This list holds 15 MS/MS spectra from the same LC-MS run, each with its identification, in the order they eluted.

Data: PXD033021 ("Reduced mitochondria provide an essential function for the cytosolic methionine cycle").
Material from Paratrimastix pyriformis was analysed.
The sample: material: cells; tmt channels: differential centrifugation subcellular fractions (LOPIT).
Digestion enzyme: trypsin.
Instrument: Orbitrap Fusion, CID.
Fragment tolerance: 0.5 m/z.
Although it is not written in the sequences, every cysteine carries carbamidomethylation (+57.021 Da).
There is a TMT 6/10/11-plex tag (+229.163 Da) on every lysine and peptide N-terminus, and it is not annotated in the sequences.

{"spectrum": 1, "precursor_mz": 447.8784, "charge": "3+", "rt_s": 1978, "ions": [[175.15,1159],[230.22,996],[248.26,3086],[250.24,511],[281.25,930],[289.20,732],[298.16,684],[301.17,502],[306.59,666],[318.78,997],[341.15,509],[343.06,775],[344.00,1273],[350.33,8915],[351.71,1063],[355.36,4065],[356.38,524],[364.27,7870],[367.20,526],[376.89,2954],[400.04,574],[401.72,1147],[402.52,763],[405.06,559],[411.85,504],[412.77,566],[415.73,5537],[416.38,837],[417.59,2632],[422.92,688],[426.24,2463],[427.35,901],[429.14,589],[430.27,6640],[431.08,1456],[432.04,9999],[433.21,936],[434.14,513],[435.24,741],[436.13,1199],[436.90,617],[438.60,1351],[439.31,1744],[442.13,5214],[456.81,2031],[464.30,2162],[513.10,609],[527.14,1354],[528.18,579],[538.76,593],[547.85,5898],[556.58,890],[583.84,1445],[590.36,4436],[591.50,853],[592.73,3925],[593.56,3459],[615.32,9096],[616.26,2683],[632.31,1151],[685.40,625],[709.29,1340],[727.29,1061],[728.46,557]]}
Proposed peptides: {"AECHYYNR": "98%"}
Cleavages seen: 6 of 7
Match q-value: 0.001
From protein: dihydropyrimidine dehydrogenase (NADP(+)) (PAPYR_2780, A0ABQ8UP25)
Residues: 39-46
Species: Paratrimastix pyriformis
Peak assignments:
- y4, 615.32
- b4++, 364.27
- b2, 430.27
- precursor-H2O+++, 442.13
- b3, 590.36
- b4-H2O++, 355.36
- y5++, 376.89
- y4 isotope, 616.26
- y6++, 456.81
- b2 isotope, 431.08
- b6++, 527.14
- y1, 175.15
- b4, 727.29
- b3 isotope, 591.50
- y3-NH3, 435.24
- y2, 289.20
- b4 isotope, 728.46
- b1, 301.17

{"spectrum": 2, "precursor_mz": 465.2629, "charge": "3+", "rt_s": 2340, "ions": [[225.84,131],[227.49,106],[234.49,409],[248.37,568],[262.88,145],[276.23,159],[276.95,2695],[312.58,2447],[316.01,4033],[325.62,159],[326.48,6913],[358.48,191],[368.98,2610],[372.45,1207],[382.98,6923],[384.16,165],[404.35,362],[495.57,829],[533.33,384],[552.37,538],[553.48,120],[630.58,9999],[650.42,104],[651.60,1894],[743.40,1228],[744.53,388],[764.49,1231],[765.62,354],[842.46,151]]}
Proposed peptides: {"QHGVIPEQTR": "99%"}
Cleavages seen: 6 of 9
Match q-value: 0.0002
From protein: Beta-alanine synthase (PAPYR_7641, A0ABQ8UCJ0)
Residues: 61-70
Species: Paratrimastix pyriformis
Peak assignments:
- y5, 630.58
- b5++, 382.98
- b4++, 326.48
- y5++, 316.01
- b3++, 276.95
- b4, 651.60
- b5, 764.49
- y6, 743.40
- y6++, 372.45
- b2 or b7++, 495.57
- b2++, 248.37
- b3, 552.37
- y6 isotope, 744.53
- y4, 533.33
- y3, 404.35
- b5 isotope, 765.62
- b3 isotope, 553.48

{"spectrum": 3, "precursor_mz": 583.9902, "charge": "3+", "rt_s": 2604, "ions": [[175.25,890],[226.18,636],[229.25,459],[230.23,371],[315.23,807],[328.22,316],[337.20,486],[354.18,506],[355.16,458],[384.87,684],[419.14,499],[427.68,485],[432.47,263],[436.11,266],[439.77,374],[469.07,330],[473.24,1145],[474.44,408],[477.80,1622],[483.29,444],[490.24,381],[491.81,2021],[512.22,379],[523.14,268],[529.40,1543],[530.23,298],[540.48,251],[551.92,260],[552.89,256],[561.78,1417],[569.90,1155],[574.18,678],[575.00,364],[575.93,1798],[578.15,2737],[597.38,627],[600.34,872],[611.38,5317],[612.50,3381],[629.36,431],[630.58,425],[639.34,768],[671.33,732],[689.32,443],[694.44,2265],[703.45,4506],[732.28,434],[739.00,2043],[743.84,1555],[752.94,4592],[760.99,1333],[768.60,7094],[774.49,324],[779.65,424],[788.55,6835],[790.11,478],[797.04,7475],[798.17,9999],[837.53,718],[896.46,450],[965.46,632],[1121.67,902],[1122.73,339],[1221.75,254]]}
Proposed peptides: {"GGERPQQPAAPSVAR": "99%"}
Cleavages seen: 11 of 14
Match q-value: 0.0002
From protein: Thioesterase superfamily (PAPYR_768, A0ABQ8UXB0)
Residues: 152-166
Species: Paratrimastix pyriformis
Peak assignments:
- y8, 768.60
- b14++, 788.55
- b10++, 611.38
- b13++, 752.94
- b12++, 703.45
- precursor-H2O+++, 578.15
- b12-H2O++, 694.44
- b7++, 491.81
- b9++, 575.93
- b13-H2O++, 743.84
- y5, 529.40
- y11++, 561.78
- b3, 473.24
- y11, 1121.67
- y1, 175.25
- y6, 600.34
- b4++, 315.23
- y12++, 639.34
- y7, 671.33
- b6-NH3, 837.53
- y8++, 384.87
- y2-NH3, 229.25
- y9, 896.46
- b4, 629.36
- b3 isotope, 474.44
- y11 isotope, 1122.73
- y5 isotope, 530.23
- y4, 432.47
- b10, 1221.75
- b8++, 540.48

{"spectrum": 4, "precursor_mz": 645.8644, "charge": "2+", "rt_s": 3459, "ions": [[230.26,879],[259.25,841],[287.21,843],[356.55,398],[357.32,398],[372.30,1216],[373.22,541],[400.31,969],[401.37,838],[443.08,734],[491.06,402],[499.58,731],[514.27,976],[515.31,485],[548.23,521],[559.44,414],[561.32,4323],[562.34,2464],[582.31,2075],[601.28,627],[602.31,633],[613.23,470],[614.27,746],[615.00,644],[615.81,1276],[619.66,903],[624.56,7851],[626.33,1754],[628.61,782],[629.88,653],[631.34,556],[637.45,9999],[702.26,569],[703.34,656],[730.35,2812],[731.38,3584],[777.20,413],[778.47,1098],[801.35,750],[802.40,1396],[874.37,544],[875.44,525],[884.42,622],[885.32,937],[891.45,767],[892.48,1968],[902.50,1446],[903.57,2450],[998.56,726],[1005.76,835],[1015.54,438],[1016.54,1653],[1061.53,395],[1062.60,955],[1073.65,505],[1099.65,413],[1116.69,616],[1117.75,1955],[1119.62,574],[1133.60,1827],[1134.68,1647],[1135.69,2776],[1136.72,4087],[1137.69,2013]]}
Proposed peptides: {"GINSEATITR": "99%"}
Cleavages seen: 9 of 9
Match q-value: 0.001
From protein: Coatomer subunit epsilon (CopE) (PAPYR_8051, A0ABQ8UBJ7)
Residues: 188-197
Species: Paratrimastix pyriformis
Peak assignments:
- y5, 561.32
- b5, 730.35
- b7, 902.50
- a2, 372.30
- b3, 514.27
- b2, 400.31
- b1, 287.21
- a1, 259.25
- y8, 891.45
- b6, 801.35
- b8-NH3, 998.56
- b4, 601.28
- b7-H2O, 884.42
- b9, 1116.69
- y8-NH3, 874.37
- b8, 1015.54
- b9-NH3, 1099.65

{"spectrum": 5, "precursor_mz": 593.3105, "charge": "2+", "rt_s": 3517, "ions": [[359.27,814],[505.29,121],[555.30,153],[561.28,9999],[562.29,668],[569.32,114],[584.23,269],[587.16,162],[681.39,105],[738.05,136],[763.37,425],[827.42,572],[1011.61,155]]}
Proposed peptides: {"M(+15.99)TYADAIR": "90%"}
Cleavages seen: 2 of 7
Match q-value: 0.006
From protein: asparagine--tRNA ligase (PAPYR_7293, A0ABQ8UDE5)
Residues: 381-388
Species: Paratrimastix pyriformis
Peak assignments:
- y3, 359.27
- b5, 827.42
- precursor-H2O++, 584.23
- b7, 1011.61

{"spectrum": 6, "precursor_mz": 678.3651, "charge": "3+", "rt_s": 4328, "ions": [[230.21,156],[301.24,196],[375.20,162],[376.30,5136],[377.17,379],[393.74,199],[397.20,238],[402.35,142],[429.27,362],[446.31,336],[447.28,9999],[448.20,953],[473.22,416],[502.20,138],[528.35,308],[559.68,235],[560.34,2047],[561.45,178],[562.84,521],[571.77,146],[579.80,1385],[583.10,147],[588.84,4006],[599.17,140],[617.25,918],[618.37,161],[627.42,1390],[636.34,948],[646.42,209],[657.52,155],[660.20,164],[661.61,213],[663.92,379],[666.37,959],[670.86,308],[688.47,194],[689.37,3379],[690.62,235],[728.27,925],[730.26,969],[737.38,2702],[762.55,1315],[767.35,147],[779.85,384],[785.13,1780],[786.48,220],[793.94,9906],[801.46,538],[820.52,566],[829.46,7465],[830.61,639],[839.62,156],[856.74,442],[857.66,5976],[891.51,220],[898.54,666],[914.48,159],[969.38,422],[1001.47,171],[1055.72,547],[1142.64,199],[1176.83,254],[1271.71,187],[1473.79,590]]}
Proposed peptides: {"ATASEPAPTSESDIAK": "99%"}
Cleavages seen: 10 of 15
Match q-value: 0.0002
From protein: Dolichyl-diphosphooligosaccharide--protein glycosyltransferase subunit 1 (PAPYR_1777, A0ABQ8UTC9)
Residues: 601-616
Species: Paratrimastix pyriformis
Peak assignments:
- y2, 447.28
- b14++, 793.94
- b15++, 829.46
- b7, 857.66
- y1, 376.30
- y9++, 588.84
- b5, 689.37
- y12++ or b13++, 737.38
- y3 or b4, 560.34
- b14-H2O++, 785.13
- b11-H2O++, 627.42
- y9-H2O++, 579.80
- y5, 762.55
- y2 isotope, 448.20
- b11++, 636.34
- b13-H2O++ or y12-H2O++, 728.27
- b15-H2O++, 820.52
- b9, 1055.72
- b10-H2O++, 562.84
- b3, 473.22
- y1 isotope, 377.17
- y11-H2O++, 663.92
- y6++, 446.31
- b12-H2O++, 670.86
- b9++, 528.35
- y9, 1176.83
- b6, 786.48
- y6, 891.51
- b10, 1142.64
- b1, 301.24
- b11, 1271.71

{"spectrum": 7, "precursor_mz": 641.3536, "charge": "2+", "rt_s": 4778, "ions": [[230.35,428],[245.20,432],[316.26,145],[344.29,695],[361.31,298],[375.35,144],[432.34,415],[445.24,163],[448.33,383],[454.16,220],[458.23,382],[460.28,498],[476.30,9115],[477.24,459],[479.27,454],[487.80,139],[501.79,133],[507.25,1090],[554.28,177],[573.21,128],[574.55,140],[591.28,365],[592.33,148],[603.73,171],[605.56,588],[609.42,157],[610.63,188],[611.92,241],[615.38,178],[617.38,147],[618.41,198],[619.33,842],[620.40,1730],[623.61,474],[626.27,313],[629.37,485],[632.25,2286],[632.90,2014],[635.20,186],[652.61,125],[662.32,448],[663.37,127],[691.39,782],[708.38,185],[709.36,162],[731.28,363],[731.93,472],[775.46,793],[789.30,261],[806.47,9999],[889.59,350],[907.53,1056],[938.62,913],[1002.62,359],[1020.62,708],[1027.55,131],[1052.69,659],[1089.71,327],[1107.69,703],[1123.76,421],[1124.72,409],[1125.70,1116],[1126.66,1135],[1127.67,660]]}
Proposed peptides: {"NYLADTISR": "99%"}
Cleavages seen: 8 of 8
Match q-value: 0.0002
From protein: Glycosyl hydrolase family 13 catalytic domain-containing protein (PAPYR_4232, A0ABQ8UQ42)
Residues: 190-198
Species: Paratrimastix pyriformis
Peak assignments:
- b5, 806.47
- y4, 476.30
- precursor-H2O++, 632.25
- b3, 620.40
- b2, 507.25
- b6, 907.53
- y8, 938.62
- y7, 775.46
- b4, 691.39
- b7, 1020.62
- b8, 1107.69
- b1, 344.29
- y4 isotope, 477.24
- a2, 479.27
- y6, 662.32
- y2-NH3, 245.20
- y4-H2O, 458.23
- y5, 591.28
- b7-H2O, 1002.62
- b6-H2O, 889.59
- b8-H2O, 1089.71
- y6 isotope, 663.37

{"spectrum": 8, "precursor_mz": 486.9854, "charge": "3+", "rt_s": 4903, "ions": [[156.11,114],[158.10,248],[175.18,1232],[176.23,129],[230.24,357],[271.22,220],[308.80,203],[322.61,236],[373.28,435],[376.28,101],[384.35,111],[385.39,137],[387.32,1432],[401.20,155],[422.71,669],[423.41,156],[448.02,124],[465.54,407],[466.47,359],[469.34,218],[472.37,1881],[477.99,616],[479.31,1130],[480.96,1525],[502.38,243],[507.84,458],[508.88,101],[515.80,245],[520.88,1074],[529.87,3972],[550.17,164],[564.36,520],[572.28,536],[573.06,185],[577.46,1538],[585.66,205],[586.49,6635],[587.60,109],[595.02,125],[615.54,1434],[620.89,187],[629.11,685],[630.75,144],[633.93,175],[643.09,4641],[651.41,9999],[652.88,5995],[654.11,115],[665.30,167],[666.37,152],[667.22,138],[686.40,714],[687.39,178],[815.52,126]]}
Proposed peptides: {"GKEALTLLR": "99%"}
Cleavages seen: 6 of 8
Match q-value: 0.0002
From protein: Response regulator (PAPYR_5557, A0ABQ8UH70)
Residues: 2733-2741
Species: Paratrimastix pyriformis
Peak assignments:
- b7++, 586.49
- b8++, 643.09
- b6++, 529.87
- b7-H2O++, 577.46
- precursor-H2O+++, 480.96
- y5, 615.54
- b3++, 387.32
- y1, 175.18
- b5++, 479.31
- b6-H2O++, 520.88
- y6, 686.40
- y1-NH3, 158.10
- y4, 502.38
- y2-NH3, 271.22
- y6 isotope, 687.39

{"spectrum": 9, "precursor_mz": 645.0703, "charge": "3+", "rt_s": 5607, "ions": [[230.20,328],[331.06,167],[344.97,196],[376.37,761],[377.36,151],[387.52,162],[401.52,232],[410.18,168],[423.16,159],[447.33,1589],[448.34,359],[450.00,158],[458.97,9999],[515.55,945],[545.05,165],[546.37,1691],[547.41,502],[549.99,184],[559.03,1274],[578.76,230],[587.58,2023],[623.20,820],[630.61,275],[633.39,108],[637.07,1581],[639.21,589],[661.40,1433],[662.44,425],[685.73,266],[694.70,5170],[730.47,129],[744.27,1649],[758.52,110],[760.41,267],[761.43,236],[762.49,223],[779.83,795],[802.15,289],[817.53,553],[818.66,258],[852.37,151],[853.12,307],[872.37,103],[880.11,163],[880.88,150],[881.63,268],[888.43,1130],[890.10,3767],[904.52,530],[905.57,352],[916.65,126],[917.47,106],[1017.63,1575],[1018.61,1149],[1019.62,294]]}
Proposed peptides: {"TKIDISGVDVAK": "99%"}
Cleavages seen: 11 of 11
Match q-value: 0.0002
From protein: 60S ribosomal protein L6-B (PAPYR_9642, A0ABQ8UDH0)
Residues: 58-69
Species: Paratrimastix pyriformis
Peak assignments:
- b4++, 458.97
- b9++, 694.70
- b7++, 587.58
- y3, 546.37
- b10++, 744.27
- y2, 447.33
- b8++, 637.07
- y8, 1017.63
- y4, 661.40
- b6++, 559.03
- y8 isotope, 1018.61
- b5++, 515.55
- y10++, 623.20
- y1, 376.37
- precursor-H2O+++, 639.21
- y6, 817.53
- y7, 904.52
- y3 isotope, 547.41
- y4 isotope, 662.44
- y2 isotope, 448.34
- y7 isotope, 905.57
- y11++, 802.15
- y5, 760.41
- y6 isotope, 818.66
- b3++, 401.52
- y1 isotope, 377.36
- b4, 916.65

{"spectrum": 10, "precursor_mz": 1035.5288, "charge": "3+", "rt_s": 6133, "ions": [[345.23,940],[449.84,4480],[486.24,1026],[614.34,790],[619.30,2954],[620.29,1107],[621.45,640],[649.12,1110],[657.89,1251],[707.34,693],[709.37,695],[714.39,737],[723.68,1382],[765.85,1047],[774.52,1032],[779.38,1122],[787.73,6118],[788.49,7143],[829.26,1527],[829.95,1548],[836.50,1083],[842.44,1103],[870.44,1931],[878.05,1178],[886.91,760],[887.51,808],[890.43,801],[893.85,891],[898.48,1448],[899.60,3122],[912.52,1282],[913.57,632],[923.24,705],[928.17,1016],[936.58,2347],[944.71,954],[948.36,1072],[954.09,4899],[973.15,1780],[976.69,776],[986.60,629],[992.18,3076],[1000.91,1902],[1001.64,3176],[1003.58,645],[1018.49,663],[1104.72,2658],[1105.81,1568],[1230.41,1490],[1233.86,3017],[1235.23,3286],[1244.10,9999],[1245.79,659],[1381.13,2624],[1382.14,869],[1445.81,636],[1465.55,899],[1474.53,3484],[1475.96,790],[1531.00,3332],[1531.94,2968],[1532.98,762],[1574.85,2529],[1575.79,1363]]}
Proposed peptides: {"DANRPDSNQSMEPTVEAGKPLYGGL": "99%"}
Cleavages seen: 15 of 24
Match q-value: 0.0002
From protein: Transmembrane protein (PAPYR_5524, A0ABQ8UHP5)
Residues: 375-399
Species: Paratrimastix pyriformis
Peak assignments:
- b19++, 1244.10
- b12++, 787.73
- b22+++, 954.09
- b6++, 449.84
- y13, 1531.00
- b21+++, 899.60
- b24+++ or b16-H2O++, 992.18
- y10, 1233.86
- y13 isotope, 1531.94
- y9, 1104.72
- y24++, 1381.13
- b12, 1574.85
- b15++, 936.58
- b16++, 1000.91
- b23+++, 973.15
- y9 isotope, 1105.81
- b6, 898.48
- b11++, 723.68
- b12 isotope, 1575.79
- b10++, 657.89
- b14-H2O++, 878.05
- b13++, 836.50
- y13++, 765.85
- b1, 345.23
- b9++, 614.34
- y7, 976.69
- y17++, 1003.58
- b11, 1445.81

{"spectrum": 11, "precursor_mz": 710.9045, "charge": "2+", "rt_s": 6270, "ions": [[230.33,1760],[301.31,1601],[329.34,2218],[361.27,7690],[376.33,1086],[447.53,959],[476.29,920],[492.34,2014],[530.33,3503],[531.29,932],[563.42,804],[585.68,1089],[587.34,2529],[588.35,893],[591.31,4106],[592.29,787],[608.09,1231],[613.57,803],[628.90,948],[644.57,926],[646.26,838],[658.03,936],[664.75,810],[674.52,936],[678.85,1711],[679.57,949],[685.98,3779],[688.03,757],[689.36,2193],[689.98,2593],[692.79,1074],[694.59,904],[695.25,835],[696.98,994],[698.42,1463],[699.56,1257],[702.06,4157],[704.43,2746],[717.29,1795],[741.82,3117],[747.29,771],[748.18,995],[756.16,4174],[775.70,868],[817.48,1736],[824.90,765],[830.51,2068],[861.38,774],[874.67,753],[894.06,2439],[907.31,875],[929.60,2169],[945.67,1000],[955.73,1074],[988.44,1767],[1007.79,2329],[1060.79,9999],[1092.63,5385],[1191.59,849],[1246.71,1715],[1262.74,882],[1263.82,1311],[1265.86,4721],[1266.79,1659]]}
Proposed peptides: {"VYVLLQDGER": "99%"}
Cleavages seen: 8 of 9
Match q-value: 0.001
From protein: HECT E3 ubiquitin ligase (PAPYR_1323, A0ABQ8UTH5)
Residues: 3576-3585
Species: Paratrimastix pyriformis
Peak assignments:
- b7, 1060.79
- y3, 361.27
- y9, 1092.63
- precursor-H2O++, 702.06
- b3, 591.31
- b4, 704.43
- y5-NH3, 587.34
- b1, 329.34
- y8, 929.60
- y7, 830.51
- b2, 492.34
- y6, 717.29
- b5, 817.48
- b9, 1246.71
- a1, 301.31
- b6, 945.67
- y4, 476.29
- y5-NH3 isotope, 588.35
- a3, 563.42
- b3 isotope, 592.29

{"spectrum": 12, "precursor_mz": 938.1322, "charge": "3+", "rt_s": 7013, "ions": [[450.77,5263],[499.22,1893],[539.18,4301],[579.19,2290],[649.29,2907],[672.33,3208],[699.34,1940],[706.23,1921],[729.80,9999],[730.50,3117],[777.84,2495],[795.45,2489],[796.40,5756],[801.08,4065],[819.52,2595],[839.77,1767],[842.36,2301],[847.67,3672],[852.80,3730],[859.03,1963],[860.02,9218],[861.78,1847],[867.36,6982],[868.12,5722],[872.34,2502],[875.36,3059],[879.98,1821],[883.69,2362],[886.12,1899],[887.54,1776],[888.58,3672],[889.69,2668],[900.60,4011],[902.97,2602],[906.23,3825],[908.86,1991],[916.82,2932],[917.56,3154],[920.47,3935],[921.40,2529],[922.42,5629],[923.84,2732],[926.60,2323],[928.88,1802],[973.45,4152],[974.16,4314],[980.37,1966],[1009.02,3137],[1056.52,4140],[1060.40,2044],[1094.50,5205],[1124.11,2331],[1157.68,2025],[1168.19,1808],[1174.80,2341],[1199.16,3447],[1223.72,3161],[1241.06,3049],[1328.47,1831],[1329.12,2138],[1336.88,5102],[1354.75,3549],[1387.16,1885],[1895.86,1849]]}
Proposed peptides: {"KTPDEQWDMENLAFTMQNR": "99%"}
Cleavages seen: 10 of 18
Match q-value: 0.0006
From protein: 1,4-alpha-glucan branching enzyme (PAPYR_4113, A0ABQ8UQU5)
Residues: 468-486
Species: Paratrimastix pyriformis
Peak assignments:
- b8++, 729.80
- b10++, 860.02
- y7, 867.36
- y6, 796.40
- b4++, 450.77
- y9, 1094.50
- b12++, 973.45
- b4, 900.60
- y11, 1354.75
- b7++, 672.33
- y10, 1223.72
- b13++, 1009.02
- b11++, 916.82
- y5, 649.29
- y13-H2O++, 819.52
- b9++, 795.45
- y14-H2O++ or b4-NH3, 883.69
- b15-H2O++, 1124.11
- b6, 1157.68
- y8, 980.37
- y15-NH3, 1895.86

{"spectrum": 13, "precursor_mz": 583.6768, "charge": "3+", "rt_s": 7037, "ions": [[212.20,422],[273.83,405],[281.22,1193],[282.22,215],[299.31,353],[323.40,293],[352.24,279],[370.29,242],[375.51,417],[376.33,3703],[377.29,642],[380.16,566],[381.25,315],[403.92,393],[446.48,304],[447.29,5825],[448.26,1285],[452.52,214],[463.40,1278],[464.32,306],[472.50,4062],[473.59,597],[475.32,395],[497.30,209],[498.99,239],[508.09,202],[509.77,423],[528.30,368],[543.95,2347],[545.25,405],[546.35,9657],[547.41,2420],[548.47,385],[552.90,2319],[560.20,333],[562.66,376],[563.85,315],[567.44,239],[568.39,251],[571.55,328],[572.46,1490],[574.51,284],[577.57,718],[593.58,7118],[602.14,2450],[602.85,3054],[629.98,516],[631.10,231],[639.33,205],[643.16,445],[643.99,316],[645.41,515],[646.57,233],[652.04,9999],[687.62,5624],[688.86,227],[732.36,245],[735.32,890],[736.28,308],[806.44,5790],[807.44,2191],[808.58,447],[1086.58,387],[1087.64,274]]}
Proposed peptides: {"MNIFAPNSVVAK": "99%"}
Cleavages seen: 8 of 11
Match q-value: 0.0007
From protein: 60S ribosomal protein L18a (PAPYR_6973, A0ABQ8UL49)
Residues: 25-36
Species: Paratrimastix pyriformis
Peak assignments:
- b10++, 652.04
- y3, 546.35
- b9-H2O++, 593.58
- y2, 447.29
- b5, 806.44
- b11++, 687.62
- y7++, 472.50
- y1, 376.33
- b9++, 602.14
- y3 isotope, 547.41
- b8-H2O++, 543.95
- b8++, 552.90
- b5 isotope, 807.44
- y9-H2O++, 572.46
- y2 isotope, 448.26
- y7-H2O++, 463.40
- b4, 735.32
- y1 isotope, 377.29
- y4, 645.41
- b2, 475.32
- b8-H2O, 1086.58
- y3-H2O, 528.30
- b4 isotope, 736.28
- b8-H2O isotope, 1087.64
- y5, 732.36
- y4 isotope, 646.57

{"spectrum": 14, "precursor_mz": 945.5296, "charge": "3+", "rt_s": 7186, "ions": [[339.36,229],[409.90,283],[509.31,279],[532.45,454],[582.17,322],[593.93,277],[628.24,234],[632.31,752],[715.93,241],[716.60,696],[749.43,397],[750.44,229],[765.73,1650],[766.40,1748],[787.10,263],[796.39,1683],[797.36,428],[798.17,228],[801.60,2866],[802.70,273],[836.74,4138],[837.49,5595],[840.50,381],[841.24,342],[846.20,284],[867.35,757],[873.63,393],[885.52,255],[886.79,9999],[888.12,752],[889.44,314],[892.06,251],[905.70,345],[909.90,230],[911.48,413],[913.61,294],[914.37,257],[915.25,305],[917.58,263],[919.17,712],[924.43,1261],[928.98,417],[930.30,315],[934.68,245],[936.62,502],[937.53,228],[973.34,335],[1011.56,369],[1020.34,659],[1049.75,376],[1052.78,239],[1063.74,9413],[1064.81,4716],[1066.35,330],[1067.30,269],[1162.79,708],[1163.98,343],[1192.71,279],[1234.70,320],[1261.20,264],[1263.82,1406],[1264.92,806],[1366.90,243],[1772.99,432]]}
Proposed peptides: {"AASQTTFQQAPAVAAVPVAPAPSGVLR": "90%"}
Cleavages seen: 8 of 26
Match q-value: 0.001
From protein: Metallophosphatase family protein (PAPYR_1845, A0ABQ8URE5)
Residues: 84-110
Species: Paratrimastix pyriformis
Peak assignments:
- b16++, 886.79
- y11, 1063.74
- y11 isotope, 1064.81
- b15++, 836.74
- b14++, 801.60
- b13++, 766.40
- y8, 796.39
- b10, 1263.82
- b10 isotope, 1264.92
- y12, 1162.79
- b19++, 1020.34
- b7, 936.62
- y11++, 532.45
- y8 isotope, 797.36
- y12 isotope, 1163.98
- y12++, 582.17
- b9, 1192.71
- b7 isotope, 937.53

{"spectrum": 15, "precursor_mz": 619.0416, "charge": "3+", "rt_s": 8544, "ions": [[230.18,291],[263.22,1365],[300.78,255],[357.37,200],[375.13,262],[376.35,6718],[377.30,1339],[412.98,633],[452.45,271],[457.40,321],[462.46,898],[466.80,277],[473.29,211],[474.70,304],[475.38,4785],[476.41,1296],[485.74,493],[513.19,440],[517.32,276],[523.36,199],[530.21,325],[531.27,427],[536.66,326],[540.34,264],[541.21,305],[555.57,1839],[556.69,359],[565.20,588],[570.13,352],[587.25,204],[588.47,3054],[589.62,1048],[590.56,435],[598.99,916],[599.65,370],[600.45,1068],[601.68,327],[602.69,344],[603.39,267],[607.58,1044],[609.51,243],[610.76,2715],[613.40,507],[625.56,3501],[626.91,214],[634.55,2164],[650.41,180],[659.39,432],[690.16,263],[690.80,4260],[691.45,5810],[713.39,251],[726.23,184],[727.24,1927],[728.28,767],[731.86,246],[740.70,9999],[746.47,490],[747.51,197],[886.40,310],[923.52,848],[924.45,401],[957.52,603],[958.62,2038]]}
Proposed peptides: {"TADPLPVWSALVK": "99%"}
Cleavages seen: 7 of 12
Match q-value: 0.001
From protein: Choice-of-anchor D domain (PAPYR_5643, A0ABQ8UIP6)
Residues: 891-903
Species: Paratrimastix pyriformis
Peak assignments:
- b12++, 740.70
- y1, 376.35
- y2, 475.38
- b11++, 690.80
- b10-H2O++, 625.56
- y3, 588.47
- b10++, 634.55
- b8++, 555.57
- y1 isotope, 377.30
- y2 isotope, 476.41
- y3 isotope, 589.62
- b9++, 598.99
- b7++, 462.46
- b7, 923.52
- y5, 746.47
- b7 isotope, 924.45
- y2-H2O, 457.40
- y6++, 466.80
- b3, 517.32
- y5 isotope, 747.51